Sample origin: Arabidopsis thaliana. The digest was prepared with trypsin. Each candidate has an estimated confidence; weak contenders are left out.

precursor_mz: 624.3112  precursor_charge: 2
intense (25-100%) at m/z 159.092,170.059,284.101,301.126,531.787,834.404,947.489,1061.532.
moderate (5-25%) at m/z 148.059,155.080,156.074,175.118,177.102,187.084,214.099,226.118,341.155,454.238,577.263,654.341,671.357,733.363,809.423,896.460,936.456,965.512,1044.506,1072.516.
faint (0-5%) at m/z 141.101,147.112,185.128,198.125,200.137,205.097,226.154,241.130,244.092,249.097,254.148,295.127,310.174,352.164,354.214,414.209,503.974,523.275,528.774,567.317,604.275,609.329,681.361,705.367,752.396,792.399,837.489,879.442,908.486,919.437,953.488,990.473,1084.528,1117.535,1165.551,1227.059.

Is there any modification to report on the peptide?
No, there is none to report.

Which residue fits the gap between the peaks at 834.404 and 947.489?
A difference of 113.085 is observed; it matches leucine or isoleucine (L/I), residue mass 113.084.

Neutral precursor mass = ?
The expression (m/z − 1.00728) × 2 evaluates to 1246.608 Da.

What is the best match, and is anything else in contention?
WNITRPQGFE 0.99

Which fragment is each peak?
y1 = 148.06; W immonium = 159.09; internal GF-CO = 177.10; internal GF = 205.10; internal PQ = 226.12; b2-NH3 = 284.10; y2 = 295.13; b2 = 301.13; b3 = 414.21; y5 = 577.26; b5 = 671.36; y6 = 733.36; y7 = 834.40; b7-NH3 = 879.44; b7 = 896.46; b8-NH3 = 936.46; y8 = 947.49; b8 = 953.49; y9-NH3 = 1044.51; y9 = 1061.53

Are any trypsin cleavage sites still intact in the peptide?
None present.

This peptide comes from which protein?
Protein transport protein SEC24 B (SEC24B, Q9M291), residues 743 to 752 (not unique: other genes encoding it, 9).